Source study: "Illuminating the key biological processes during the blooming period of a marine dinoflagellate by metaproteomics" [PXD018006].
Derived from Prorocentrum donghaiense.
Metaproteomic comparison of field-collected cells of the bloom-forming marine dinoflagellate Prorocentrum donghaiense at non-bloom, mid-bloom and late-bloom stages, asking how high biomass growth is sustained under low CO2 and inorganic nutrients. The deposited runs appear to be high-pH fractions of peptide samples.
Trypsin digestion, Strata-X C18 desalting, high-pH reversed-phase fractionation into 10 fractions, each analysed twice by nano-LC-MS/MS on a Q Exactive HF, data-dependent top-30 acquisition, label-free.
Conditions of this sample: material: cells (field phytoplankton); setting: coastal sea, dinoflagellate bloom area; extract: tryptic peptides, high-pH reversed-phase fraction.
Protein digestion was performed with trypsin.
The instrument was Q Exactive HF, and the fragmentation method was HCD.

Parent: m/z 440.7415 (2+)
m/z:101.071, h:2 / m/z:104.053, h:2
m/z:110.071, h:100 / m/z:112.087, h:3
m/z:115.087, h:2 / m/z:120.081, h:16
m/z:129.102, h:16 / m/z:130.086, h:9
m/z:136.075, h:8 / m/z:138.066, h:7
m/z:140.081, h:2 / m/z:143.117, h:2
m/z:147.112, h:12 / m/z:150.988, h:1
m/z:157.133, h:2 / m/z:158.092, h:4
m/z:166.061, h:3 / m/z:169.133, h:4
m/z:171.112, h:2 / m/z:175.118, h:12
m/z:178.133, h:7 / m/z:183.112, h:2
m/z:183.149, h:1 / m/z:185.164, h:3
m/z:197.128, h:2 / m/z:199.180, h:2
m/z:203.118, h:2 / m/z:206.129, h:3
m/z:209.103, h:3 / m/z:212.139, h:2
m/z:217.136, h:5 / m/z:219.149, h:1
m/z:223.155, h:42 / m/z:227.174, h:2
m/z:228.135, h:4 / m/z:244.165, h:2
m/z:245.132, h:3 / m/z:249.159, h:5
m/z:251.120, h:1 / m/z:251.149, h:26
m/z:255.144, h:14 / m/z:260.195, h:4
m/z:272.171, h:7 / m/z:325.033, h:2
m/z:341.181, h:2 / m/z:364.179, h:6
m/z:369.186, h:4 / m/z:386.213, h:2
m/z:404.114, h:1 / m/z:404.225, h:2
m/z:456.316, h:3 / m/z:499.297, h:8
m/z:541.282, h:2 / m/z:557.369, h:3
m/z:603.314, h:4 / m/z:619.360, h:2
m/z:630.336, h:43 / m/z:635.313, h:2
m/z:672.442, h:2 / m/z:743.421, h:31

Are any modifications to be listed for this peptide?
No, none.

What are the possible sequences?
HLMLNPR - fairly confident, 90%

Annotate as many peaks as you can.
immonium M = 104.053, immonium H = 110.071, immonium R-NH3 = 112.087, y1-NH3 = 158.092, y1 = 175.118, int LM-CO = 217.136, a2 = 223.155, int LN = 228.135, int LM = 245.132, b2 = 251.149, y2-NH3 = 255.144, y2 = 272.171, b3-H2O = 364.179, y3-NH3 = 369.186, y3 = 386.213, y4 = 499.297, y5 = 630.336, y6 = 743.421

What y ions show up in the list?
y1, y2, y3, y4, y5 and y6.

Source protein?
DNA-directed RNA polymerase subunit (PCOR1329_LOCUS62165, A0ABN9VXL5, Prorocentrum cordatum), residues 264 to 270.